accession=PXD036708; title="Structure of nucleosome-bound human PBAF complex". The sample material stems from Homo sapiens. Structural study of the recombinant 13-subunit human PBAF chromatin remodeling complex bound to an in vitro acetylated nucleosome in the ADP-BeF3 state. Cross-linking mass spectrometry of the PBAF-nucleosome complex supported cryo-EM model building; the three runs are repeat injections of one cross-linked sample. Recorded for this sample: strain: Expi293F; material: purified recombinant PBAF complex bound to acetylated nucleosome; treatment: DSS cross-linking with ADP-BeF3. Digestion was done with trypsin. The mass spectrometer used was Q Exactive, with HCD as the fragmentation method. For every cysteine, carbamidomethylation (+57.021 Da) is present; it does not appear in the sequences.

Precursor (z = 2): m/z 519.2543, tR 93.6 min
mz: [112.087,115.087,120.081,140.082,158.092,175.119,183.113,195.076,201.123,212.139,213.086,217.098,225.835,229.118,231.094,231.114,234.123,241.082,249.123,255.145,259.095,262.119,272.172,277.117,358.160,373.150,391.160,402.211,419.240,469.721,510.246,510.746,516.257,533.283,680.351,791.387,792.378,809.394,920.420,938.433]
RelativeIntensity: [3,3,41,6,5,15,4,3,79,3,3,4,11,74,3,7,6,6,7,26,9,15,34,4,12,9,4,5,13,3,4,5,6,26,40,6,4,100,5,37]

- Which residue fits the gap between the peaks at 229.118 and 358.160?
  A gap of 129.042 fits glutamate (E), residue mass 129.043.

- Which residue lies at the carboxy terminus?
  It is arginine (R).

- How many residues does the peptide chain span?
  8 residues long.

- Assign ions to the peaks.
  175.119 y1 +R; 272.172 y2 +P; 419.240 y3 +F; 533.283 y4 +N; 680.351 y5 +F; 809.394 y6 +E; 938.433 y7 +E; 469.721 y7^2; 229.118 b2 +VE; 358.160 b3 +E; 158.092 y1-NH3; 255.145 y2-NH3; 402.211 y3-NH3; 516.257 y4-NH3; 791.387 y6-H2O; 920.420 y7-H2O; 201.123 a2; 510.246 p-H2O^2; 510.746 p-NH3^2; 234.123 internal-FN-CO; 241.082 internal-EE-H2O; 249.123 internal-EF-CO; 259.095 internal-EE; 262.119 internal-FN; 277.117 internal-EF; 373.150 internal-EFN-H2O; 391.160 internal-EFN; 112.087 immonium R-NH3; 120.081 immonium F

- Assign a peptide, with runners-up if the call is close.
  #1 VEEFNFPR: 99%

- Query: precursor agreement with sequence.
  By calculation the m/z is 519.2562, which means an error of -3.6 ppm.